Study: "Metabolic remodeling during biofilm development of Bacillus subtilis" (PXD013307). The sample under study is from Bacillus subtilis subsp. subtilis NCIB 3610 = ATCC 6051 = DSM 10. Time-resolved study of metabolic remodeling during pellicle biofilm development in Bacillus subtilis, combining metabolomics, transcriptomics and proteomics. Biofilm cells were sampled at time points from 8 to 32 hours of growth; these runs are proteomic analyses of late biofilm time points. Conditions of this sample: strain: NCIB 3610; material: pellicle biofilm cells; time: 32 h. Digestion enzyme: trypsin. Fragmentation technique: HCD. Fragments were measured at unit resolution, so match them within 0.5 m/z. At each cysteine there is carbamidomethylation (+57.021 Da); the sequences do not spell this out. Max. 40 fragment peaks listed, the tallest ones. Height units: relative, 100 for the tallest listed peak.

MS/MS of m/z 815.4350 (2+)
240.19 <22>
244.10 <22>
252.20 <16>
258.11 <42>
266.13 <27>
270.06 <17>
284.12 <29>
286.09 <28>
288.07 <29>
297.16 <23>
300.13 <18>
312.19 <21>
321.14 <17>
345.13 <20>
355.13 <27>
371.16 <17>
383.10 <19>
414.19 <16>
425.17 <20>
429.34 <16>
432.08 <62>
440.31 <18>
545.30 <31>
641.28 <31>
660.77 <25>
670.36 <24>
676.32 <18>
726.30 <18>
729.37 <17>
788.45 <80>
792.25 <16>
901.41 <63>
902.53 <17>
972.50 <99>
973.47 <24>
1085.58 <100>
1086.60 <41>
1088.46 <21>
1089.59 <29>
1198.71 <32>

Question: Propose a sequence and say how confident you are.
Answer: SSEQILALFSELHR, probability 99%

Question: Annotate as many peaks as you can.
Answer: 286.09 b3-H2O, 312.19 y2, 414.19 b4-H2O, 425.17 y3, 432.08 b4, 545.30 b5, 641.28 y5, 729.37 b7, 788.45 y6, 901.41 y7, 902.53 y7 13C, 972.50 y8, 973.47 y8 13C, 1085.58 y9, 1086.60 y9 13C, 1198.71 y10

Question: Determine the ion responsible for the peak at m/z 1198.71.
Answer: The ion observed at m/z 1198.71 is y10. It represents the last 10 residues (ILALFSELHR), charge 1+.

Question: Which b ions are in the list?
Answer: b4, b5 and b7.